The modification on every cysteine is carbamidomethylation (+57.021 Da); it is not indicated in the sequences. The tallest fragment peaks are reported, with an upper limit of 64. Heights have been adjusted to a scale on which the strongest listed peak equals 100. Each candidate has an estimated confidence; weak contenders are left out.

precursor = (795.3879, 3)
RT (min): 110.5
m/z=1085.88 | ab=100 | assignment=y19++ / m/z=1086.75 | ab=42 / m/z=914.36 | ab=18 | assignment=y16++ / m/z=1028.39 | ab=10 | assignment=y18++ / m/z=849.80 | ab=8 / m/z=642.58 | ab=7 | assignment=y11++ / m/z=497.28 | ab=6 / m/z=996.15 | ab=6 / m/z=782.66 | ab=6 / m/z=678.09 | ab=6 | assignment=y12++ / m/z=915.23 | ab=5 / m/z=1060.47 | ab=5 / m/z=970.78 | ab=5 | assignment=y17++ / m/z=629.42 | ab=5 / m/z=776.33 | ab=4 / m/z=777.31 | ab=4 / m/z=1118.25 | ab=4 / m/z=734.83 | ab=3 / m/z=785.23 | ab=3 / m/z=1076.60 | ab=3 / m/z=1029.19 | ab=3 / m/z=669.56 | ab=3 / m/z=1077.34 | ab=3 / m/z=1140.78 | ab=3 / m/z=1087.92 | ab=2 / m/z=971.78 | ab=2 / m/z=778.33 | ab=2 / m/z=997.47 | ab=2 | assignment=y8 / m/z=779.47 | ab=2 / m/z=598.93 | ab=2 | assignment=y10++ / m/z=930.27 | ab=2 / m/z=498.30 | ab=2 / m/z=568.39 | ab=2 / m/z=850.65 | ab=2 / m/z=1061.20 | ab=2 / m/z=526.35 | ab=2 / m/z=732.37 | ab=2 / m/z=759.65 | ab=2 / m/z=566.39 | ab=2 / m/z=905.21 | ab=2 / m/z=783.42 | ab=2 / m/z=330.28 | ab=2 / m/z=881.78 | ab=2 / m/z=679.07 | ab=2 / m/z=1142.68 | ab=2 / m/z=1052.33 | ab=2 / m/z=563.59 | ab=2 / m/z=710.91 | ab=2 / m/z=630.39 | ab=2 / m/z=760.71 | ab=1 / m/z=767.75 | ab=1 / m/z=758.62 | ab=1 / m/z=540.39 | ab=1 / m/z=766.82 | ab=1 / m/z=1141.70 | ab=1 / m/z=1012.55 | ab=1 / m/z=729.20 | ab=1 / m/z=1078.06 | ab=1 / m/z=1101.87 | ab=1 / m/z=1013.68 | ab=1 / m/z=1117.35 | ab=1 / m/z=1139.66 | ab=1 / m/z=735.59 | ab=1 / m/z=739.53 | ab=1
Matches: {"TIDDLEETLASAKEENVEIHQ": "99%"}
PTMs: none; Molecular formula: C100H162N26O41; Precursor mass error: +1.2 ppm; Explained intensity: 46%; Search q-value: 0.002; Measured neutral mass: 2383.142 Da

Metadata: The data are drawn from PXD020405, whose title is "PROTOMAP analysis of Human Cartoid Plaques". This one is from Homo sapiens. Conditions of this sample: material: carotid atherosclerotic plaque tissue; clinical group: carotid atherosclerosis; method: SDS-PAGE in-gel tryptic digest, label-free LC-MS/MS; fraction: gel band 14. Protease: trypsin. The technique used to fragment the peptides was CID. Fragments were measured at unit resolution, so match them within 0.5 m/z.